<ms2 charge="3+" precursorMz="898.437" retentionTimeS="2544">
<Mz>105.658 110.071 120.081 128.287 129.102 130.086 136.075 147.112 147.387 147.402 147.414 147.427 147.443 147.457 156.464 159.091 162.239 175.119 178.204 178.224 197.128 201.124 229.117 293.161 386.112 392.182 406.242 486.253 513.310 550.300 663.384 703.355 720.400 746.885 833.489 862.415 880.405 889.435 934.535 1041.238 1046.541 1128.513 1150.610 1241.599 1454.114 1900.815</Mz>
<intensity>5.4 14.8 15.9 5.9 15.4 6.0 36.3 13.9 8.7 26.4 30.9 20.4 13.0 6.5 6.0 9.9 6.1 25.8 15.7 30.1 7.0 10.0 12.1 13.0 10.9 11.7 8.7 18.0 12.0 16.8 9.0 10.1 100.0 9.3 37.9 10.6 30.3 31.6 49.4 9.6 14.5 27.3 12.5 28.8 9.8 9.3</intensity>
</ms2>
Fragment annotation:
* 175.119 = y1
* 550.300 = y4
* 663.384 = y5
* 720.400 = y6
* 833.489 = y7
* 934.535 = y8
* 1150.610 = y10
* 229.117 = b2
* 392.182 = b3
* 1128.513 = b9
* 1241.599 = b10
* 880.405 = b15^2
* 1046.541 = y9-NH3
* 201.124 = a2
* 110.071 = H immonium
* 120.081 = F immonium
* 136.075 = Y immonium
ID: LDYVEEHQNLSTNSETLGIEVFR
Chance of being right: 0.99
Chemical formula: C117H181N31O42; Bond coverage: 11 of 22

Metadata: The sample: run type: standard; material: synthetic tryptic peptide pool. Spectra from Orbitrap Fusion ETD, fragmentation method HCD. Source: synthetic peptides.